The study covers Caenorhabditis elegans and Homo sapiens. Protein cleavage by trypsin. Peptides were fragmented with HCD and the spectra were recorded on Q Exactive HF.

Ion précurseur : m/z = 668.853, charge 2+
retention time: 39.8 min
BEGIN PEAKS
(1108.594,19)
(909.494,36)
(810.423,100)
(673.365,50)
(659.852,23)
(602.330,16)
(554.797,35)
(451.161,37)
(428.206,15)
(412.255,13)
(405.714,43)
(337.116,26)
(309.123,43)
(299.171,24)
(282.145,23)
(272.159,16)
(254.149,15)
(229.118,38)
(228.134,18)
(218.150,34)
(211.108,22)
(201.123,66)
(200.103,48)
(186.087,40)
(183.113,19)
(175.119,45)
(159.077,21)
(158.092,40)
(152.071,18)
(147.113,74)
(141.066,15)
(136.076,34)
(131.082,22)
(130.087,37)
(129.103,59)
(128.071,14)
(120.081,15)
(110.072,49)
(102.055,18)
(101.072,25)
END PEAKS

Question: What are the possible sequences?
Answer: EVAQVHAENAIR [near certain]

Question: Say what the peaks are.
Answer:
y1 175.119
y5 602.330
y6 673.365
y7 810.423
y7++ 405.714
y8 909.494
y10 1108.594
y10++ 554.797
b2 229.118
y1-NH3 158.092
b2-H2O 211.108
b3-H2O 282.145
a1 102.055
a2 201.123
a3 272.159
precursor-H2O++ 659.852
int. NA 186.087
int. AQ 200.103
int. QV 228.134
int. VAQ 299.171
Imm-Q 101.072
Imm-H 110.072

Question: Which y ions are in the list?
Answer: y1, y5, y6, y7, y8 and y10.